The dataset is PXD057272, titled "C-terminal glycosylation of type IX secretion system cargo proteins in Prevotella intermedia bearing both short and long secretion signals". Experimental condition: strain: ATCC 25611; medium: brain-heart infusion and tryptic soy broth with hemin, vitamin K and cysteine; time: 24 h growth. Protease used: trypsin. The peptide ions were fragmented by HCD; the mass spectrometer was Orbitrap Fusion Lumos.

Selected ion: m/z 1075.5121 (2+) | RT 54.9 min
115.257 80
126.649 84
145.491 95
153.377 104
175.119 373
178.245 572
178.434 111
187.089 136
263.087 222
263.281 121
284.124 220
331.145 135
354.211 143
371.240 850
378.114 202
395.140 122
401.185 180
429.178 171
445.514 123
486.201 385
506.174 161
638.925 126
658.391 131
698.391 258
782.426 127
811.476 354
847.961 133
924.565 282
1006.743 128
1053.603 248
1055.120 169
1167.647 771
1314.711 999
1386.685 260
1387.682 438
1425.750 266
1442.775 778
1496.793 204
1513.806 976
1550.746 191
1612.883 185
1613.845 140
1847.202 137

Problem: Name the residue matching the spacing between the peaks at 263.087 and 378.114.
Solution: Gap of 115.027 observed, consistent with residue mass 115.027 for aspartate (D).

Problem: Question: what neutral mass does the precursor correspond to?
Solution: From (m/z − 1.00728) × 2 we get 2149.010 Da.

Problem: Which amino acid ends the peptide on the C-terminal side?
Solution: Arginine (R).

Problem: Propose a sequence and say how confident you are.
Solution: MMDC(cam)VAQFNELLNNVPVR
Est. probability: 99%
Other candidates: -

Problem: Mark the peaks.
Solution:
  175.119 y1
  263.087 b2
  331.145 int(C(cam)VA)
  354.211 y3-NH3
  371.240 y3
  378.114 b3
  506.174 int(MDC(cam)V)
  698.391 y6
  811.476 y7
  924.565 y8
  1053.603 y9
  1167.647 y10
  1314.711 y11
  1425.750 y12-NH3
  1442.775 y12
  1496.793 y13-NH3
  1513.806 y13
  1612.883 y14

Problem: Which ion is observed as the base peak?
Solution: m/z 1314.711 represents y11, namely the last 11 residues (FNELLNNVPVR), charge 1+.

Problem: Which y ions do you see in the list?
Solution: y1, y3, y6, y7, y8, y9, y10, y11, y12, y13 and y14.

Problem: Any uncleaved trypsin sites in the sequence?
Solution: No missed sites.